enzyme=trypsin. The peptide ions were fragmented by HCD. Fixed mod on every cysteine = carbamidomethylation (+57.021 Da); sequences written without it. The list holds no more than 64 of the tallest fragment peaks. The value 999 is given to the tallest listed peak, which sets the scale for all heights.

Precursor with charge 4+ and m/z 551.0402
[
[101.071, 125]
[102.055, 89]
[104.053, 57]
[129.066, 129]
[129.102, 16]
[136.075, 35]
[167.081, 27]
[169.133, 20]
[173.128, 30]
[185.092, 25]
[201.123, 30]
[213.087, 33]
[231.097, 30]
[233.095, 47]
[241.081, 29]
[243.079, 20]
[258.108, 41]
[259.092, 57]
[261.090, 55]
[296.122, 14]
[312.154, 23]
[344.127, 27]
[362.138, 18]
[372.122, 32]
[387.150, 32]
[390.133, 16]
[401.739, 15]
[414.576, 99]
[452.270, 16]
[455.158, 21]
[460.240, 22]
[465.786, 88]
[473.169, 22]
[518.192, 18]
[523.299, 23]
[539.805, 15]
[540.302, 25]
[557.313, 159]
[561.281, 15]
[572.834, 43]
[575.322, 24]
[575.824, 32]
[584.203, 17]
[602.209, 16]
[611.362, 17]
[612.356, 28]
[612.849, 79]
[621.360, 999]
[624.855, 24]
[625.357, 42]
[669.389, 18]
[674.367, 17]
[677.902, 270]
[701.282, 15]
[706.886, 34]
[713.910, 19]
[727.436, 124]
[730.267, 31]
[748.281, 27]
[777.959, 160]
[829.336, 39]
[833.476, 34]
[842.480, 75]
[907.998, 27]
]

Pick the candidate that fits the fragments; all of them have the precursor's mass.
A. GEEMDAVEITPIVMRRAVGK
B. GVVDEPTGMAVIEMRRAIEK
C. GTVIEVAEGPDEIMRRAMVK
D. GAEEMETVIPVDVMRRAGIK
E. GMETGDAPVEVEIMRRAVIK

D (GAEEMETVIPVDVMRRAGIK). The counts of b and y ions that match are 0 for A, 1 for B, 0 for C, 16 for D and 0 for E.

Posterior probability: 99%
Interpreted peaks: [(465.79, "y8++"), (523.30, "y9++"), (572.83, "y10++"), (621.36, "y11++"), (414.58, "y11+++"), (677.90, "y12++"), (452.27, "y12+++"), (727.44, "y13++"), (777.96, "y14++"), (842.48, "y15++"), (908.00, "y16++"), (129.07, "b2"), (258.11, "b3"), (387.15, "b4"), (518.19, "b5"), (748.28, "b7"), (129.10, "y1-H2O"), (612.36, "y11-H2O++"), (612.85, "y11-NH3++"), (669.39, "y12-NH3++"), (833.48, "y15-H2O++"), (730.27, "b7-H2O"), (829.34, "b8-H2O"), (101.07, "a2"), (173.13, "internal TV-CO"), (201.12, "internal TV"), (213.09, "internal ET-H2O"), (231.10, "internal ET"), (233.10, "internal EM-CO"), (241.08, "internal EE-H2O"), (243.08, "internal EM-H2O"), (259.09, "internal EE"), (261.09, "internal EM"), (312.15, "internal PVD"), (344.13, "internal MET-H2O"), (362.14, "internal MET"), (372.12, "internal EEM-H2O"), (390.13, "internal EEM"), (102.06, "E immonium"), (104.05, "M immonium")]